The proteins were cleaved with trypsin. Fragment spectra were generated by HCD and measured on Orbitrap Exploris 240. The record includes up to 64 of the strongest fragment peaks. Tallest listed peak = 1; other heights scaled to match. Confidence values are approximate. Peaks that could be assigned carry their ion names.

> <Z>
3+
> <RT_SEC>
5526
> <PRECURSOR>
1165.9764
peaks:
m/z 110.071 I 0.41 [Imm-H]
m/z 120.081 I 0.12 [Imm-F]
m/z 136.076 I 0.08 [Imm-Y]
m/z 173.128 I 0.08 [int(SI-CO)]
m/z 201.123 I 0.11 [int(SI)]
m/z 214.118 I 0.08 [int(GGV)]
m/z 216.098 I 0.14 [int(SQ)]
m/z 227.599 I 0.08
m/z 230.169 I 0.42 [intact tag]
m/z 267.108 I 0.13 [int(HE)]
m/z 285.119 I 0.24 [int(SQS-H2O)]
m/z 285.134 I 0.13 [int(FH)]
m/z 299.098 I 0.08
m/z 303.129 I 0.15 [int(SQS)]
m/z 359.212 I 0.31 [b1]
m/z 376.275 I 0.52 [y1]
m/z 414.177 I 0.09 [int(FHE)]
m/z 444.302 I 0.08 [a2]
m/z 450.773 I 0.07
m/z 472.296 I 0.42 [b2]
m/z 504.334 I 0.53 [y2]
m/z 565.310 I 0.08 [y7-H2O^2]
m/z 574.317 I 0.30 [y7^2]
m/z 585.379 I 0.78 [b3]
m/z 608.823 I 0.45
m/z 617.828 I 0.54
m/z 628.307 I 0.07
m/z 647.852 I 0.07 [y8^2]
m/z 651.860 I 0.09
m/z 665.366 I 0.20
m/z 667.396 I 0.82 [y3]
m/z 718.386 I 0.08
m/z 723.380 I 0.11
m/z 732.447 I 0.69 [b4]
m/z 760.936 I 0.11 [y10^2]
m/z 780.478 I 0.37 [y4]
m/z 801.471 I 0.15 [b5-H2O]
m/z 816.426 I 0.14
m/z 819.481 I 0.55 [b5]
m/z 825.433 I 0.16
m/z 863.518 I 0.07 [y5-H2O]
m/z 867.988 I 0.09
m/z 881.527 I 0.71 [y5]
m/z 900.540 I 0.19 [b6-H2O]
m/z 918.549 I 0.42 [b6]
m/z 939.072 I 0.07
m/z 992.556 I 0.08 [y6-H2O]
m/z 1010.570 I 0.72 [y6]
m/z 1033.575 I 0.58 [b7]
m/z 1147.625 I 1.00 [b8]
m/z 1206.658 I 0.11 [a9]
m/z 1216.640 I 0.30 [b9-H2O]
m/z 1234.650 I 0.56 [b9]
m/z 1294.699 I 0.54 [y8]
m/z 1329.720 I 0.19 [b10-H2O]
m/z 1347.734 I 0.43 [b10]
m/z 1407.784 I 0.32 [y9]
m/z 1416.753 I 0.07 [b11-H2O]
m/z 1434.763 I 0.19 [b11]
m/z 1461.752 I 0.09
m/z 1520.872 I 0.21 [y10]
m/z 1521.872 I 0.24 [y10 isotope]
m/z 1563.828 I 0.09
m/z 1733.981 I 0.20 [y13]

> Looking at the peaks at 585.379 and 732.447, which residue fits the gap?
It works out to 147.068, which fits phenylalanine (F) (residue mass 147.068).

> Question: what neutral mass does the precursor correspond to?
The value is 3494.907 Da, the product of (m/z − 1.00728) and 3.

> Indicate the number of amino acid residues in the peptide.
It has 27 residues.

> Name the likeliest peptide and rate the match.
[TMT6plex]-ELLFSVDNSISQSIGGVILFHETLYQK[TMT6plex]
ID confidence: 99%

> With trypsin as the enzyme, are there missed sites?
No, none.